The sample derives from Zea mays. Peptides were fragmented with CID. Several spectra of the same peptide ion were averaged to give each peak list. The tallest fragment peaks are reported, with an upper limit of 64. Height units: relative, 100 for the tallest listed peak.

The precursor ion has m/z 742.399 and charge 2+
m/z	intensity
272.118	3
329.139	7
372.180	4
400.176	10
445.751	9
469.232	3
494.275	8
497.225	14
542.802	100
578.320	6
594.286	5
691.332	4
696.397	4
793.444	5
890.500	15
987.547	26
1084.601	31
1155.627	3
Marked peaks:
696.397 y6
793.444 y7 +P
890.500 y8 +P
445.751 y8^2+
987.547 y9 +P
494.275 y9^2+
1084.601 y10 +P
542.802 y10^2+
1155.627 y11 +A
578.320 y11^2+
329.139 b4
400.176 b5 +A
497.225 b6 +P
594.286 b7 +P
691.332 b8 +P
372.180 a5
469.232 a6
272.118 AEA internal
Assignment: AGAEAPPPPPPVIDR [probable]
Modifications: none
Theoretical neutral mass: 1482.7831 Da
Intensity explained: 100%
Order taken from the database: A1-E4, P10-R15